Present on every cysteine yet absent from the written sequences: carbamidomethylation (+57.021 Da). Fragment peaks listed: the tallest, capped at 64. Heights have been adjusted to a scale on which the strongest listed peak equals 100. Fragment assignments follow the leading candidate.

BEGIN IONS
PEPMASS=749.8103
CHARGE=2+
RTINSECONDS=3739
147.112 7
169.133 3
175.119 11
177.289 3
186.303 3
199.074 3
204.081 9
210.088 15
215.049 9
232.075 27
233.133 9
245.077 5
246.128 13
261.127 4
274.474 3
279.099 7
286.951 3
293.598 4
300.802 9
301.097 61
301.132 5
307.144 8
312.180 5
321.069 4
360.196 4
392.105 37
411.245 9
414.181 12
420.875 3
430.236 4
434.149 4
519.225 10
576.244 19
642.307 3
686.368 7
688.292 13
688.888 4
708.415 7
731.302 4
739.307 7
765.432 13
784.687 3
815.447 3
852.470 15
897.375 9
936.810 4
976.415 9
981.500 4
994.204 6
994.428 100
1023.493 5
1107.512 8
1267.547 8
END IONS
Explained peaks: 147.112: y1 | 204.081: a2 | 232.075: b2 | 307.144: y2 | 321.069: int. CC | 392.105: b3 | 434.149: int. CCL | 519.225: y4 | 576.244: y5 | 739.307: y6 | 897.375: y8 | 976.415: y9-H2O | 994.428: y9 | 1107.512: y10 | 1267.547: y11
Putative peptide: ACCLPGTYGPDCK
Chance of being right: 99%
Mods: only the fixed ones | Elemental formula: C61H95N17O21S3 | Monoisotopic mass: 1497.6051 Da | Precursor error: +0.7 ppm | Intensity explained: 47% | Bond coverage: 9 of 12 | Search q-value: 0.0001 | From protein: Protein disulfide isomerase Creld2 (Creld2, Q4G063) | Taxon: Rattus norvegicus | Precursor neutral mass: 1497.606 Da

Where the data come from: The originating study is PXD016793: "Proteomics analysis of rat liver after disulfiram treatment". Origin (species): Rattus norvegicus. Experimental condition: strain: Sprague-Dawley; material: liver; treatment: disulfiram; dose: 100 mg/kg body weight; medium: standard diet; time: 12 weeks. The proteins underwent trypsin digestion. Note that the data were acquired on Q Exactive with HCD fragmentation.